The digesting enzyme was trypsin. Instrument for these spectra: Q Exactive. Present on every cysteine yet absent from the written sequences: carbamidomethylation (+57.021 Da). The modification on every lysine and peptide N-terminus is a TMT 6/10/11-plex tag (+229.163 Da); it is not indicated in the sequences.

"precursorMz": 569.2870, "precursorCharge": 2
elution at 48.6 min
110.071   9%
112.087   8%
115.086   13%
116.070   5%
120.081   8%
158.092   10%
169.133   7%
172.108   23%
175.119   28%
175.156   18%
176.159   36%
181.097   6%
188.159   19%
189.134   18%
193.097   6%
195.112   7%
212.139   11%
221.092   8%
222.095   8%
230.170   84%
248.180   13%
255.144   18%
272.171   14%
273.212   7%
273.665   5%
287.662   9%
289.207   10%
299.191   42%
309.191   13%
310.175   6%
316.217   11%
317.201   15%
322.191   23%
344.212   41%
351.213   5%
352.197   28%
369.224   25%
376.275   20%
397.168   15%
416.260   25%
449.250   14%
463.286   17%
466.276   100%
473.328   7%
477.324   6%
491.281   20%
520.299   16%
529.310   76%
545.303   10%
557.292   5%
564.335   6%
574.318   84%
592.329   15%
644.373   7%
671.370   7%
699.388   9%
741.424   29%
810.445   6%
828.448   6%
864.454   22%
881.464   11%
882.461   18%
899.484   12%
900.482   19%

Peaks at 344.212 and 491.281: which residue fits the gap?
The two peaks differ by 147.069; this matches phenylalanine (F), residue mass 147.068.

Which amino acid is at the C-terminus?
Arginine, i.e. R.

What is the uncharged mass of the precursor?
The expression (m/z − 1.00728) × 2 evaluates to 1136.559 Da.

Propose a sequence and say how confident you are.
- NFT(ph)PPPR (high)

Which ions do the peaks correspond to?
  175.119 y1
  272.171 y2
  369.224 y3
  466.276 y4
  344.212 b1
  491.281 b2
  158.092 y1-NH3
  255.144 y2-NH3
  351.213 y3-H2O
  352.197 y3-NH3
  449.250 y4-NH3
  574.318 b3-H3PO4
  671.370 b4-H3PO4
  316.217 a1
  463.286 a2
  520.299 precursor-H3PO4++
  112.087 imm. R-NH3
  120.081 imm. F
  230.170 whole tag

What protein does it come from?
Protein jagged-2 (JAG2, Q9Y219), residues 1153 to 1159.

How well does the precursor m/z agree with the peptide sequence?
The computed m/z is 569.2864; the error is therefore +1.1 ppm.